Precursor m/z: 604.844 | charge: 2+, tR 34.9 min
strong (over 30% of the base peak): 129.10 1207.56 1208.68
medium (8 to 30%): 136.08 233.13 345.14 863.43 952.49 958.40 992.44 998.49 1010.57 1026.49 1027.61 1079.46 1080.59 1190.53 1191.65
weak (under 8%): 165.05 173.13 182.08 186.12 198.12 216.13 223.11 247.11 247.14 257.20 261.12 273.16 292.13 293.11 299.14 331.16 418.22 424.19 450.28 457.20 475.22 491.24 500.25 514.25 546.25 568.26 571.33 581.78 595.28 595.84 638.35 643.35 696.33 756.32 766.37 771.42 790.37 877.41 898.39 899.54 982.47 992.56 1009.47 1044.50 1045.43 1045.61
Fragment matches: 182.08 -> y1 +Y, 638.35 -> y5, 952.49 -> y7 +WQ, 1080.59 -> y8 +K, 257.20 -> b2 +KK, 571.33 -> b4 +WQ, 899.54 -> b7 +KSL, 450.28 -> b7(2+), 1027.61 -> b8 +Q, 292.13 -> y2-H2O, 293.11 -> y2-NH3, 1010.57 -> b8-NH3, 595.84 -> prec-H2O(2+), 1208.68 -> prec, 136.08 -> imm. Y
Proposed peptide: KKWQKSLQY
Estimated probability: 99%
Modifications: none
Chemical formula: C57H89N15O14
Intensity explained: 34%
Backbone bonds with an ion: 5 of 8
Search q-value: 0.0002
Source protein: Oxysterol-binding protein 1 (OSBP, P22059)
Species: Homo sapiens
Observed mass: 1207.673 Da
Likely interfering peptide: KSDSGKPYYY/2 at m/z 604.29, with 216.13 -> b2, 331.16 -> b3, 345.14 -> y2, 475.22 -> b5, 863.43 -> b8, 877.41 -> y7, 1026.49 -> b9, 1079.46 -> y9

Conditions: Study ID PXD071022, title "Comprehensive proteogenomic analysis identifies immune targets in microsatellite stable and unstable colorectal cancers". Sample organism: Homo sapiens. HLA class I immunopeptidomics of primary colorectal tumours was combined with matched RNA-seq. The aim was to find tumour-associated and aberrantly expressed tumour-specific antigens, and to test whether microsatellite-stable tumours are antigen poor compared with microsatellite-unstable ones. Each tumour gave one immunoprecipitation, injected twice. The sample: material: primary tumor tissue (colon); clinical group: colorectal adenocarcinoma; extract: HLA class I peptides (W6/32 immunoprecipitation). The workflow contained no protease digestion step. The mass spectrometer was Orbitrap Ascend.